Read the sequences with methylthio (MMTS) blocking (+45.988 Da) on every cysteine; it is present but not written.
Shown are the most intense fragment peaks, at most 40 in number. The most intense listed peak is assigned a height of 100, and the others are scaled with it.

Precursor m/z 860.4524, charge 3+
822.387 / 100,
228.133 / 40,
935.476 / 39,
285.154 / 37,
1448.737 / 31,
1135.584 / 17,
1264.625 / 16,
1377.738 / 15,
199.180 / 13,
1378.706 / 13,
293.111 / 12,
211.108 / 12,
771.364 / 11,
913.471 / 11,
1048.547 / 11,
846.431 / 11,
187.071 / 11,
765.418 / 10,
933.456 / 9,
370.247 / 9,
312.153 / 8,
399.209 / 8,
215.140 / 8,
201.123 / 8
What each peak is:
- 399.209: y3 +HSR
- 822.387: y6 +PYY
- 935.476: y7 +L
- 1048.547: y8 +L
- 1135.584: y9 +S
- 1264.625: y10 +E
- 1448.737: y12 +AL
- 228.133: b2 +VQ
- 285.154: b3 +G
- 211.108: b2-NH3
- 201.123: internal IS
- 293.111: internal YE
Likeliest peptide: VQGIYEISQIALESLLPYYHSR
Reliability: fairly high
Precursor mass error: -3.0 ppm
Matched intensity: 72%
Cleavages seen: 9 of 21
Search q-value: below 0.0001
Source protein: Vacuolar protein sorting-associated protein 8 (VPS8, P39702)
Position in protein: 816-837
Species: Saccharomyces cerevisiae
Observed mass: 2578.335 Da
Order taken from the database: V1-Q2, I4-I10, A11-L12, P17-Y19, H20-R22

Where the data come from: The specimen is from Saccharomyces cerevisiae. Recorded for this sample: material: whole cell lysate, affinity pulldown eluate; medium: YPD; time: mid-exponential phase. Peptides were generated by digestion with trypsin. These spectra were measured on Q Exactive.